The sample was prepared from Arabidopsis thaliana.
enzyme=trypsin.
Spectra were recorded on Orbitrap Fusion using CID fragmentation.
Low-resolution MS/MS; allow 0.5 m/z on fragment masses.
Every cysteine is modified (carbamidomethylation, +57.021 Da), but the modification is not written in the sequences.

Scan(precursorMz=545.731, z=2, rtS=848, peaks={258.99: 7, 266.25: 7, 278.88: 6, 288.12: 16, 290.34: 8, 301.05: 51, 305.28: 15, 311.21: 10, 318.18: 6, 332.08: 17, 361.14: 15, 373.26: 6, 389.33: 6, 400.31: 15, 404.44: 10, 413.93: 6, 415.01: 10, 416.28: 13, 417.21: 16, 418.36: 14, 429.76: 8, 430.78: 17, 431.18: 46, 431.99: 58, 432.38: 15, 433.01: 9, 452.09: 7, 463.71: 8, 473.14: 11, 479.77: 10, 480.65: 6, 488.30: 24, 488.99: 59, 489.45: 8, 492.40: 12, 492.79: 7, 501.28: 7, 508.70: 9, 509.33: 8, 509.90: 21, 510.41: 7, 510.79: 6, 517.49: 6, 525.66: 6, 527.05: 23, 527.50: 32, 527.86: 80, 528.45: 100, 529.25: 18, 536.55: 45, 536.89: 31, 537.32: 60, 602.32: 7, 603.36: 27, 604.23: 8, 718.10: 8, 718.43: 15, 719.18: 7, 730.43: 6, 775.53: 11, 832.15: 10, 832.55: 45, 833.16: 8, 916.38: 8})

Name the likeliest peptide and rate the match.
GGGSGGDGGGAADR
Confidence: almost certain, 99%

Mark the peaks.
290.34 -> y2, 361.14 -> y3, 603.36 -> y7, 718.43 -> y8, 775.53 -> y9, 832.55 -> y10, 488.99 -> y12++, 373.26 -> b6, 488.30 -> b7, 602.32 -> b9, 730.43 -> b11, 916.38 -> b13, 288.12 -> a5, 536.55 -> precursor-H2O++, 604.23 -> y7 isotope